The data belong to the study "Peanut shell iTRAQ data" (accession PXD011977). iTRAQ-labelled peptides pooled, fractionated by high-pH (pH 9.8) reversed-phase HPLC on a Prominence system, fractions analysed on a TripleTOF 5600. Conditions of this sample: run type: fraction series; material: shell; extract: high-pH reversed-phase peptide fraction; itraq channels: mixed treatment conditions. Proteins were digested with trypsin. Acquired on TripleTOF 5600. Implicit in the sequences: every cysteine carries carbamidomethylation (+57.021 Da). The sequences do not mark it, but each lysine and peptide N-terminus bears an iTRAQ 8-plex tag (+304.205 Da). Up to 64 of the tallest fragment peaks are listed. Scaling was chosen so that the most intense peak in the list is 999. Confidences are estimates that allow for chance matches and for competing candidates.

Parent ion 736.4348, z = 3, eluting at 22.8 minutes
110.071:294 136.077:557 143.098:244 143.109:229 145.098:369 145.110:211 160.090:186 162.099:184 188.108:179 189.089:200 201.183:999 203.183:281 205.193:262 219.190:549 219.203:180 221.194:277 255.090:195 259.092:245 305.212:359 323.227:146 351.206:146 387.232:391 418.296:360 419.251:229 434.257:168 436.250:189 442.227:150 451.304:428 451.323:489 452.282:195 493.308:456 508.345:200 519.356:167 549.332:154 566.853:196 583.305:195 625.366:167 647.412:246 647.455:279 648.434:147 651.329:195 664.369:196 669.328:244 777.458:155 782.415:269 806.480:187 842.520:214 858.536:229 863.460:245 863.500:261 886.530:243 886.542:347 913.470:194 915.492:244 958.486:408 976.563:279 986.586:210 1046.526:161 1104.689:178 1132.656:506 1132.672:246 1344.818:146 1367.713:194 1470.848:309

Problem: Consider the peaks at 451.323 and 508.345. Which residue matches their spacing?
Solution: Gap of 57.022 observed, consistent with residue mass 57.021 for glycine (G).

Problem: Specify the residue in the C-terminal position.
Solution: Lysine [K].

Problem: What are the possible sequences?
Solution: RNPTIVFVLGGPGSGK - confident, 99%

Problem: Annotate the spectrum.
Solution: 451.323 = y1, 508.345 = y2, 806.480 = y6, 863.500 = y7, 976.563 = y8, 387.232 = b4(2+), 886.542 = b5, 493.308 = b6(2+), 1132.672 = b7, 566.853 = b7(2+), 1344.818 = b9, 1104.689 = a7, 305.212 = intact tag

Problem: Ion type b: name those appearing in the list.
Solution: b4, b5, b6, b7 and b9.

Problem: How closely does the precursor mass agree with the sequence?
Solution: Calculated m/z: 736.4422; error: -10.0 ppm.

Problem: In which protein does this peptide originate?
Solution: UMP-CMP kinase (Ahy_B09g095530, A0A444XF69), residues 20 to 35 (other genes whose proteins hold it: 1).

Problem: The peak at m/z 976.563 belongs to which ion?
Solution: You are looking at y8 at m/z 976.563, which corresponds to the last 8 residues (LGGPGSGK), charge 1+.